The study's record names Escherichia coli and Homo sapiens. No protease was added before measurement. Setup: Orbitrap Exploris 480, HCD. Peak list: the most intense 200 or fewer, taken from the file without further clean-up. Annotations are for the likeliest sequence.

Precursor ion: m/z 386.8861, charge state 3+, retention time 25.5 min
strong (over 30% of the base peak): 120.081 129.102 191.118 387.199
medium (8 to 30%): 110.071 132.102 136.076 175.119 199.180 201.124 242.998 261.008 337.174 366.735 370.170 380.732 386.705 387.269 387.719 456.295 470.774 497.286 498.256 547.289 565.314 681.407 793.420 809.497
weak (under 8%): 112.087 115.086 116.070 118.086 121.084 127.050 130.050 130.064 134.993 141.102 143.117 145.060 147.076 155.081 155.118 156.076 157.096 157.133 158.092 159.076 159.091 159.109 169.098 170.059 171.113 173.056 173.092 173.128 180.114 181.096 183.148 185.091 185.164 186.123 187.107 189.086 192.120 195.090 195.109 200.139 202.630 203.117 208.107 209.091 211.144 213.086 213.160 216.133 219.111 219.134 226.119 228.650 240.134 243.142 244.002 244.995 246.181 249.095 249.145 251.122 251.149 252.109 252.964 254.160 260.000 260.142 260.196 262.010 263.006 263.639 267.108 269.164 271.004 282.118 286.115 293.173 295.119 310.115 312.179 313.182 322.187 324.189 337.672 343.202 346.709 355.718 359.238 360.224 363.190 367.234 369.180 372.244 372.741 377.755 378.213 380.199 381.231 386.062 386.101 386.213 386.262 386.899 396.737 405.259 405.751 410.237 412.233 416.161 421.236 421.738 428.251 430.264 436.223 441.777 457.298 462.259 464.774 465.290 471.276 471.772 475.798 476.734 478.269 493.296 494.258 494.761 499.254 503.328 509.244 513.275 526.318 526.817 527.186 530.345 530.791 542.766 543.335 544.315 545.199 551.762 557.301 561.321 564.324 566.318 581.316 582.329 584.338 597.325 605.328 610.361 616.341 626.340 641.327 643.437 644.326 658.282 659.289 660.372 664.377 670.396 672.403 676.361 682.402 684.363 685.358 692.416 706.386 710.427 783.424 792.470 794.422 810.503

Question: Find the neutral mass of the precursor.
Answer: It comes to 1157.636 Da, via (m/z − 1.00728) × 3.

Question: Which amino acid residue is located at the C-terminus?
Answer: Valine, i.e. V.

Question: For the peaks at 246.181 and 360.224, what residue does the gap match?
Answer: The observed gap, 114.043, agrees with the residue mass of asparagine (N), 114.043.

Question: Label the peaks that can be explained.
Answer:
ion	m/z
y1 +V	118.086
y2 +K	246.181
y3 +N	360.224
y4 +H	497.286
y4²⁺	249.145
y5 +I	610.361
y6 +A	681.407
y7 +K	809.497
y7²⁺	405.259
y8²⁺ +M	470.774
y9²⁺ +F	544.315
b2 +AF	219.111
y3-NH3	343.202
y6-NH3	664.377
y7-NH3	792.470
y7-NH3²⁺	396.737
y8-NH3²⁺	462.259
a2	191.118
internal-AIH	322.187
immonium H	110.071
immonium F	120.081
immonium F M+1	121.084
a2 M+1	192.120
y8²⁺ M+1	471.276
y7 M+1	810.503

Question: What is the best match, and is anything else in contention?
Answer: {"AFMKAIHNKV": "99%"}
Looks chimeric with: GDGHSYSPRAI, 3+, precursor 387.19. Ions: y1 132.102, b2 173.056, y3 359.238, y4 456.295, y6 706.386, y7 793.420